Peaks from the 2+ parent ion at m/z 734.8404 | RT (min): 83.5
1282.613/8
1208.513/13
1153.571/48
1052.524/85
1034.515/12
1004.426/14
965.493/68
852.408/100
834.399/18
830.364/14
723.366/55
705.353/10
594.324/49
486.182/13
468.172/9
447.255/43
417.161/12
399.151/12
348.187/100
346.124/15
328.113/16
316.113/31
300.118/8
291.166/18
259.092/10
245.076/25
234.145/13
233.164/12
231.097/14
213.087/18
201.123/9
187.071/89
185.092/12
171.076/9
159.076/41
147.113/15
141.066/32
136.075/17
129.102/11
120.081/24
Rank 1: ADETSLEEFVGGSK (99%)
Modified residues: none
Molecular formula: C62H97N15O26
Precursor mass error: -4.5 ppm
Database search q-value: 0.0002
Stretches of unproven order: A1-D2
Annotated peaks: immonium F = 120.08, y1-H2O = 129.10, y1 = 147.11, a2 = 159.08, b2 = 187.07, int SL = 201.12, int ET-H2O = 213.09, int ET = 231.10, y2 = 234.15, int DE = 245.08, int EE = 259.09, y3 = 291.17, b3 = 316.11, int DET-H2O = 328.11, int DET = 346.12, y4 = 348.19, b4-H2O = 399.15, b4 = 417.16, y5 = 447.26, b5-H2O = 486.18, y6 = 594.32, y7-H2O = 705.35, y7 = 723.37, y8-H2O = 834.40, y8 = 852.41, y9 = 965.49, b9-H2O = 1004.43, y10-H2O = 1034.52, y10 = 1052.52, y11 = 1153.57, y12 = 1282.61

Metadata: In terms of species, the sample is from Marchantia polymorpha. The peptides result from digestion with trypsin. MS/MS on Orbitrap Exploris 480, fragmentation by HCD.